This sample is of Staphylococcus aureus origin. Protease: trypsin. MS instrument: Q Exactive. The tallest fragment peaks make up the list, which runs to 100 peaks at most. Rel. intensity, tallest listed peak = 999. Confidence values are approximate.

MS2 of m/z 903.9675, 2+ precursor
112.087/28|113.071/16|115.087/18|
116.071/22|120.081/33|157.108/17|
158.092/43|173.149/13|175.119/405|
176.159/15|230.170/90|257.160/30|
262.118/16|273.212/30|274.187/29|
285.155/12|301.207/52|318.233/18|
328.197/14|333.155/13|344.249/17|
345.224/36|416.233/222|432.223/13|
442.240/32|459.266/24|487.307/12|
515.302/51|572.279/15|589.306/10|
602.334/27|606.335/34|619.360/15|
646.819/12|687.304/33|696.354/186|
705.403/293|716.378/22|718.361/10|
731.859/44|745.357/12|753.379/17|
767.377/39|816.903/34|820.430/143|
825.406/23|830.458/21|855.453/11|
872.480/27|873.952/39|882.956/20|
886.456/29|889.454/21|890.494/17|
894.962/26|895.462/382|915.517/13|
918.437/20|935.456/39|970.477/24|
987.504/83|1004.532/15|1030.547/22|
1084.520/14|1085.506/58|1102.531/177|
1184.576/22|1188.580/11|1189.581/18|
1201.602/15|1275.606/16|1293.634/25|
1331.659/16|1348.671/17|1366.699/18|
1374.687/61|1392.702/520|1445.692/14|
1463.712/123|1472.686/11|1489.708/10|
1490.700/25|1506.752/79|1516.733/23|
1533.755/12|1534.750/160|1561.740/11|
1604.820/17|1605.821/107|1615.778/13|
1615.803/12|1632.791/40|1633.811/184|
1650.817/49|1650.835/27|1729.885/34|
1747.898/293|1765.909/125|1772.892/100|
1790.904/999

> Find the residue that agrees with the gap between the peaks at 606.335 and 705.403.
The residue matching the gap of 99.068 is valine (V), residue mass 99.068.

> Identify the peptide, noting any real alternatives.
1. [TMT6plex]-ADVSNRDDVFNAVR (prob. 99%)

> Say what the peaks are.
immonium R-NH3 = 112.087 | immonium F = 120.081 | y1-H2O = 157.108 | y1-NH3 = 158.092 | y1 = 175.119 | whole tag = 230.170 | y2-NH3 = 257.160 | internal-FN = 262.118 | a1 = 273.212 | y2 = 274.187 | internal-NAV = 285.155 | b1 = 301.207 | y3-NH3 = 328.197 | internal-FNA = 333.155 | y3 = 345.224 | b2 = 416.233 | internal-VFNA = 432.223 | y4-NH3 = 442.240 | y4 = 459.266 | a3 = 487.307 | b3 = 515.302 | y5-NH3 = 589.306 | b4 = 602.334 | y5 = 606.335 | y11 2+ = 646.819 | y12 2+ = 696.354 | y6 = 705.403 | b5 = 716.378 | b11 2+ = 731.859 | y13-NH3 2+ = 745.357 | b12 2+ = 767.377 | b13 2+ = 816.903 | y7 = 820.430 | b6-NH3 = 855.453 | b6 = 872.480 | parent-H2O 2+ = 894.962 | parent-NH3 2+ = 895.462 | y8-NH3 = 918.437 | y8 = 935.456 | b7-NH3 = 970.477 | b7 = 987.504 | b8-H2O = 1084.520 | b8-NH3 = 1085.506 | b8 = 1102.531 | b9-NH3 = 1184.576 | y10-NH3 = 1188.580 | b9 = 1201.602 | y11-NH3 = 1275.606 | b10 = 1348.671 | b11-NH3 = 1445.692 | y13-NH3 = 1489.708 | b12-NH3 = 1516.733 | b12 = 1533.755

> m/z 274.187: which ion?
Ion y2 is the peak at m/z 274.187: the last 2 residues (VR), charge 1+.

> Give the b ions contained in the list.
b1, b2, b3, b4, b5, b6, b7, b8, b9, b10, b11, b12 and b13.

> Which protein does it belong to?
Diacetyl reductase [(S)-acetoin forming] (butA, P66775), residues 60 to 73.